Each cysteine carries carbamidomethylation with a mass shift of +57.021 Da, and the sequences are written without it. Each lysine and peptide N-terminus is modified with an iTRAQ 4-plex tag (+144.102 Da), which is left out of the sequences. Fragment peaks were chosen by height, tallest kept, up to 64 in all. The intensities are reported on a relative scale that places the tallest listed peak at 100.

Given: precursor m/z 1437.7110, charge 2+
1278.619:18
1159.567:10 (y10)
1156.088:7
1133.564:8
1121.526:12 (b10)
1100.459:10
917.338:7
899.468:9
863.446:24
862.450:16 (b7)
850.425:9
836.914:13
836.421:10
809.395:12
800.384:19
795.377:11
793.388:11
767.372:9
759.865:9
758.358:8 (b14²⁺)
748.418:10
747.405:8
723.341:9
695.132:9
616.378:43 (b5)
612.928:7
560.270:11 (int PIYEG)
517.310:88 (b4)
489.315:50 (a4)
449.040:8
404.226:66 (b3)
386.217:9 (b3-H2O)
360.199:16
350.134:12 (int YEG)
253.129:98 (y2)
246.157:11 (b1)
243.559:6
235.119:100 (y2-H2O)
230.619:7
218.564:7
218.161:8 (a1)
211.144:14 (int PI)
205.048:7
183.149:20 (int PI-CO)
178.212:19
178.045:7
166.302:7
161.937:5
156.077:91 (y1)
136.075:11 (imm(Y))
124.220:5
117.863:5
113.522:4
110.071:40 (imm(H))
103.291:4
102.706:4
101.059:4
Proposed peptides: {"TTGIVMDSGDGVTHTVPIYEGYALPH": 0.90}
Precursor error: +1.6 ppm | Share of listed intensity explained: 68% | Bonds covered: 10 of 25 | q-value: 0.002 | Neutral mass: 2873.407 Da | Peptide ends: one end was not made by the enzyme

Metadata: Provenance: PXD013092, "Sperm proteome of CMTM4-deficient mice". The biological source of the sample is Mus musculus. Conditions of this sample: material: sperm; itraq mix: Cmtm4 knockout and wild type. The digestion used trypsin. Measurements were performed with Q Exactive as the instrument.